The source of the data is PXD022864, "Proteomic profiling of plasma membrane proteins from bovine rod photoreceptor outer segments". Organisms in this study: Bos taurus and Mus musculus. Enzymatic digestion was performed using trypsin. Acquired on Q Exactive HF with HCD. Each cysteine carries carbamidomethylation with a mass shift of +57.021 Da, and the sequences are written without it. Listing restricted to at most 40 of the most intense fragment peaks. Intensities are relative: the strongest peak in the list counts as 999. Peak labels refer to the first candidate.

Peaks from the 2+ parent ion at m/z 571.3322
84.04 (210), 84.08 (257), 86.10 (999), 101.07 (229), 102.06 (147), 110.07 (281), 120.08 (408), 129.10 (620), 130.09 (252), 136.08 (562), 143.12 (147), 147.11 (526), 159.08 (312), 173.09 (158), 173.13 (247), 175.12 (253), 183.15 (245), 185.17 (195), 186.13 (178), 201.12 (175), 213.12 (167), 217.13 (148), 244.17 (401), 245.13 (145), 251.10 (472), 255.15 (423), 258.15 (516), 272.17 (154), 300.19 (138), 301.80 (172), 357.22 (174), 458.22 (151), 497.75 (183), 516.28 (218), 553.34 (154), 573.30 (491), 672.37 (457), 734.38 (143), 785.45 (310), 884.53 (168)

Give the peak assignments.
147.11: y1, 516.28: y6, 573.30: y7, 672.37: y8, 785.45: y9, 884.53: y10, 159.08: b2, 258.15: b3, 357.22: b4, 129.10: y1-H2O, 130.09: y1-NH3, 186.13: y2-H2O, 84.08: K-NH3 immonium, 86.10: L/I immonium

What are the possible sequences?
TGVVIVGPSGAGK
Match probability: 99%

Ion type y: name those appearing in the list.
y1, y6, y7, y8, y9 and y10.

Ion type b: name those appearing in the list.
b2, b3 and b4.

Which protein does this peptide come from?
Cytoplasmic dynein 2 heavy chain 1 (Dync2h1, Q45VK7, Mus musculus), residues 1973 to 1985.